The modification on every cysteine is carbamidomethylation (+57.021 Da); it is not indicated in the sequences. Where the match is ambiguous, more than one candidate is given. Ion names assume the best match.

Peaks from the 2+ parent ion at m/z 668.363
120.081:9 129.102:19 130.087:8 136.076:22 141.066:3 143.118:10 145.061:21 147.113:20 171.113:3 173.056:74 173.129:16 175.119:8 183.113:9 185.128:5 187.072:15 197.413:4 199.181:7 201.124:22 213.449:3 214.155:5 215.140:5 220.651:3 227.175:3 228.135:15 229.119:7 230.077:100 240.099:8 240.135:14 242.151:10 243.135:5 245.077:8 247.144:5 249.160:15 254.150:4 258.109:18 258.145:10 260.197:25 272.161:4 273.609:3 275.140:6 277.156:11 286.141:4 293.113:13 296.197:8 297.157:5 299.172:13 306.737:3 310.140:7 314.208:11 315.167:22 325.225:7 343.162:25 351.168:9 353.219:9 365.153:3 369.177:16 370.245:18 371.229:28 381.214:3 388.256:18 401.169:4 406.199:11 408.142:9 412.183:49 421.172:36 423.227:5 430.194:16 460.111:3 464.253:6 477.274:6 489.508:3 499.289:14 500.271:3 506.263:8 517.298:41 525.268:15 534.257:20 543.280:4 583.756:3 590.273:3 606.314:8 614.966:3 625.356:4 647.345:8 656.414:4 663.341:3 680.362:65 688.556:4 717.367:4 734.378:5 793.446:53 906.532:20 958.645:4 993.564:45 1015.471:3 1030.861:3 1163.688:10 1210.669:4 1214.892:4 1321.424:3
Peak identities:
y1 +K 147.113
y2 +L 260.197
y3 +Q 388.256
y4 +E 517.298
y5 +Y 680.362
y6 +I 793.446
y7 +L 906.532
y8 +S 993.564
b1 +[Carbamyl]-E 173.056
b2 +G 230.077
b3 +L 343.162
b4 +S 430.194
b5 +L 543.280
y1-H2O 129.102
y1-NH3 130.087
y3-H2O 370.245
y3-NH3 371.229
y4-H2O 499.289
y4-NH3 500.271
y5-NH3 663.341
b4-H2O 412.183
b5-H2O 525.268
a1 145.061
a3 315.167
int. GL-CO 143.118
int. GL 171.113
int. LS-CO 173.129
int. LS-H2O 183.113
int. LI-CO 199.181
int. LS 201.124
int. QL-CO 214.155
int. LI 227.175
int. EQ-H2O 240.099
int. GLS-H2O 240.135
int. QL 242.151
int. IY-CO 249.160
int. EQ 258.109
int. GLS 258.145
int. IY 277.156
int. YE 293.113
int. LSL-H2O 296.197
int. LSL 314.208
int. IYE 406.199
int. YEQ 421.172
int. SLIY 477.274
int. IYEQ 534.257
immonium Y 136.076
Top candidate: [Carbamyl]-EGLSLIYEQLK
Estimated probability: 0.99
Formula: C60H98N14O20 | Theoretical neutral mass: 1334.7082 Da | Share of listed intensity explained: 77% | Observed mass: 1334.711 Da | Order not fixed by the main ion series: none

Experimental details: Sample species: Homo sapiens. Digestion: trypsin. MS/MS fragmentation: HCD.